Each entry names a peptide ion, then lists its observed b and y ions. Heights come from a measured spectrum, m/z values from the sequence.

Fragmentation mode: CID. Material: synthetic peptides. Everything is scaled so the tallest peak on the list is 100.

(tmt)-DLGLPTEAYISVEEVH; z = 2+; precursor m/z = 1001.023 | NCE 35
345.197 15 b1
384.188 4 y3
458.281 7 b2
488.243 2 y8++
513.230 48 y4
515.303 30 b3
612.299 5 y5
628.387 100 b4
638.806 3 y11++
687.333 15 y12++
699.331 30 y6
725.440 4 b5
812.415 14 y7
826.487 12 b6
828.928 2 y15++
955.530 37 b7
975.478 18 y8
1026.567 57 b8
1046.515 13 y9
1175.558 4 y10
1189.630 61 b9
1276.606 4 y11
1302.714 63 b10
1373.658 47 y12
1389.746 13 b11
1486.742 3 y13
1488.815 10 b12
1543.764 3 y14
1617.857 13 b13
1656.848 5 y15
1746.900 18 b14
1845.968 57 b15

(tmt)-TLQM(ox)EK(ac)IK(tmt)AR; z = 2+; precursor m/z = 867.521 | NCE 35
246.156 4 y2
331.218 33 b1
443.805 4 y5++
444.302 39 b2
572.361 52 b3
581.844 6 y7++
603.414 57 y3
645.874 7 y8++
702.416 18 y9++
716.498 27 y4
719.396 10 b4
744.947 14 b8++
780.465 38 b9++
848.439 49 b5
886.604 100 y5
1015.646 44 y6
1018.544 21 b6
1131.628 22 b7
1162.682 22 y7
1290.740 23 y8
1403.824 21 y9
1488.886 9 b8
1559.923 30 b9

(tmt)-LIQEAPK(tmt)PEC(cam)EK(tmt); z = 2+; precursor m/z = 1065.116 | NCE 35
343.254 17 b1
376.276 9 y1
456.338 15 b2
505.318 6 y2
584.397 31 b3
619.897 4 b7++
665.349 19 y3
673.381 14 y7++
708.900 16 y8++
713.440 64 b4
732.945 1 b9++
773.421 4 y9++
784.477 69 b5
794.392 3 y4
812.960 3 b10++
837.450 10 y10++
877.482 12 b11++
881.529 7 b6
891.444 100 y5
893.992 16 y11++
1238.787 44 b7
1248.702 8 y6
1345.755 90 y7
1416.792 47 y8
1464.883 9 b9
1545.835 11 y9
1673.893 9 y10
1753.956 7 b11
1786.977 5 y11

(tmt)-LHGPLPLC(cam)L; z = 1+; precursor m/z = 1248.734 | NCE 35
405.217 5 y3
480.313 32 b2
502.269 28 y4
537.335 20 b3
615.353 6 y5
634.387 5 b4
712.406 8 y6
747.471 78 b5
769.428 27 y7
844.524 3 b6
906.487 100 y8
957.608 43 b7
1117.639 11 b8

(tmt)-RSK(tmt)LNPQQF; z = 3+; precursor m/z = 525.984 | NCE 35
166.086 11 y1
193.639 4 b1++
237.155 4 b2++
294.145 11 y2
386.271 21 b1
415.784 13 b3++
422.203 19 y3
472.326 30 b4++
519.256 100 y4
529.348 15 b5++
577.874 17 b6++
595.840 4 y8++
633.299 45 y5
641.903 85 b7++
705.933 38 b8++

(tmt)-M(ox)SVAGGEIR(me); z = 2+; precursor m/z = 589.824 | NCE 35
189.135 9 y1
302.219 100 y2
377.206 5 b1
464.238 2 b2
545.304 8 y5
563.306 7 b3
616.341 7 y6
634.343 4 b4
691.365 2 b5
715.410 6 y7
748.386 2 b6
802.442 14 y8
877.429 88 b7
990.513 13 b8

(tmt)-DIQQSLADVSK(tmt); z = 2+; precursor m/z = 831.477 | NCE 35
345.197 42 b1
376.276 19 y1
431.266 1 y6++
458.281 23 b2
463.308 37 y2
562.376 98 y3
586.340 43 b3
659.382 2 y10++
677.403 30 y4
714.398 31 b4
748.440 39 y5
801.430 20 b5
861.524 21 y6
914.514 25 b6
948.556 43 y7
985.552 26 b7
1076.615 17 y8
1100.578 100 b8
1199.647 21 b9
1204.673 18 y9
1286.679 9 b10
1317.758 18 y10

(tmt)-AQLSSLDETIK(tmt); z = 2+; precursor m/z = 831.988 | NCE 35
301.207 19 b1
376.276 62 y1
429.266 34 b2
474.284 2 y6++
489.360 18 y2
542.350 24 b3
561.316 8 y8++
590.407 35 y3
629.382 21 b4
681.888 5 y10++
716.414 27 b5
719.450 93 y4
944.525 100 b7
947.561 19 y6
1034.593 31 y7
1073.568 24 b8
1121.625 40 y8
1174.615 20 b9
1234.709 22 y9
1287.699 24 b10
1362.768 11 y10

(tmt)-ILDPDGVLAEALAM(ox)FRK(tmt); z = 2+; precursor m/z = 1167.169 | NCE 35
376.276 7 y1
456.338 11 b2
571.365 96 b3
641.363 11 y9++
775.950 30 y12++
783.445 59 b5
833.463 4 y13++
881.990 96 y14++
897.518 19 y5
939.535 15 b7
1010.602 11 y6
1052.619 15 b8
1081.639 22 y7
1123.656 33 b9
1210.682 4 y8
1252.699 19 b10
1281.719 7 y9
1323.736 4 b11
1394.803 4 y10
1436.820 4 b12
1550.893 63 y12
1762.972 100 y14
1877.999 4 y15
1991.083 4 y16

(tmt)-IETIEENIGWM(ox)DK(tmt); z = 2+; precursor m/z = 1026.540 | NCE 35
343.254 1 b1
376.276 7 y1
472.297 3 b2
491.303 1 y2
573.345 3 b3
686.429 3 b4
815.471 5 b5
824.417 1 y4
881.439 5 y5
944.514 5 b6
994.523 100 y6
1058.557 6 b7
1108.566 3 y7
1171.641 8 b8
1228.662 3 b9
1237.608 2 y8
1366.651 3 y9
1414.742 2 b10
1580.783 1 y11
1676.804 3 b12
1709.825 1 y12

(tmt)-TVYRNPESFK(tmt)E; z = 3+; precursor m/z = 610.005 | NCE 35
331.218 14 b1
375.229 71 b4++
430.286 25 b2
432.250 79 b5++
434.734 4 y5++
480.777 7 b6++
483.261 18 y6++
505.318 57 y2
540.282 7 y7++
545.298 79 b7++
588.814 79 b8++
593.350 57 b3
618.333 4 y8++
652.387 32 y3
662.348 11 b9++
699.864 18 y9++
739.419 100 y4
749.451 54 b4
863.494 7 b5
868.461 11 y5
965.514 61 y6
1079.557 18 y7

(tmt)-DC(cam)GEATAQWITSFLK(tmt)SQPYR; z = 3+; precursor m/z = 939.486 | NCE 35
345.197 21 b1
435.235 37 y3
504.295 11 y6++
505.228 16 b2
560.837 21 y7++
562.249 21 b3
563.294 21 y4
634.372 16 y8++
650.326 37 y5
677.888 16 y9++
691.292 47 b4
728.411 47 y10++
762.329 37 b5
784.954 32 y11++
863.377 58 b6
877.993 37 y12++
977.541 26 y14++
1007.584 42 y6
1028.065 21 y15++
1062.472 100 b8
1063.583 74 y16++
1084.067 26 b15++
1120.668 32 y7
1127.583 32 b16++
1128.105 79 y17++
1156.615 32 y18++
1191.612 79 b17++
1236.631 58 y19++
1240.138 5 b18++
1248.552 37 b9
1267.736 21 y8
1321.670 95 b19++
1354.768 37 y9
1361.636 21 b10
1455.816 63 y10
1462.683 11 b11
1549.715 11 b12
1568.900 16 y11
1754.979 11 y12

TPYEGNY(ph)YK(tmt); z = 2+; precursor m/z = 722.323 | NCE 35
362.171 13 b3
376.276 53 y1
448.709 7 y4++
477.220 19 y5++
491.214 27 b4
539.339 64 y2
541.742 8 y6++
548.235 6 b5
623.273 70 y7++
662.278 16 b6
671.800 78 y8++
782.369 30 y3
896.412 23 y4
905.308 12 b7
953.433 100 y5
1068.371 11 b8
1082.476 8 y6
1245.539 10 y7